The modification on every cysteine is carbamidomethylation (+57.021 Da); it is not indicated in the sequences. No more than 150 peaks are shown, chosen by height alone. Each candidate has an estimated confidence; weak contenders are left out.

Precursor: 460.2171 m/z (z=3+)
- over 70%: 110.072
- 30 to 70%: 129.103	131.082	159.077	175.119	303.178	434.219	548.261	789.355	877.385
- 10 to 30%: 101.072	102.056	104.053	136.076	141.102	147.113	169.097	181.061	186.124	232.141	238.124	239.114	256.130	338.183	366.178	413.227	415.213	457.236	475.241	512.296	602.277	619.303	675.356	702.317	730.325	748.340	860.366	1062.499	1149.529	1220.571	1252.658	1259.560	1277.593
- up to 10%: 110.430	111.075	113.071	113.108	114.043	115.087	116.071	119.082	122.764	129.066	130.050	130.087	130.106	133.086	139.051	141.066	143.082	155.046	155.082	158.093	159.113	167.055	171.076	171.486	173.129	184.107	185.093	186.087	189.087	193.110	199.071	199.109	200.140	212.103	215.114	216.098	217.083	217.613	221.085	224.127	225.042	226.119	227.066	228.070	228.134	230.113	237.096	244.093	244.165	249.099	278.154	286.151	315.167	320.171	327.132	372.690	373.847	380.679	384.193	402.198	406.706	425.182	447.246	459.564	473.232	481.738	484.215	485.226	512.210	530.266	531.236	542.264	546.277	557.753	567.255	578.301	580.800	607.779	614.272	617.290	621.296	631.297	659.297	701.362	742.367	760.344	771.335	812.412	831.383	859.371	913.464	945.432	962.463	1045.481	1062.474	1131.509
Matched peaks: y1 175.119 | y5 619.303 | y10 1062.499 | y12 1277.593 | b8 760.344 | y1-17 158.093 | y2-18 286.151 | y5-17 602.277 | y6-17 659.297 | y10-17 1045.481 | b2-18 185.093 | imm. E 102.056
Candidate: TTNTADVGSVEER
Match probability: 40%
Other candidates: TSQCEKTPTNGR, 5%
More than one peptide fits the precursor and some of the fragments.

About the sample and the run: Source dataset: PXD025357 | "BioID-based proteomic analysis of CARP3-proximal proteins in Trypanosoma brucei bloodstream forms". Sample source (organism): Trypanosoma brucei. The sample: material: cells; time: bloodstream form. Proteins were subjected to digestion with trypsin. Analysis was carried out on Q Exactive. Peaks come from MaxQuant's processed lists, in which most multiply charged fragments are given as 1+.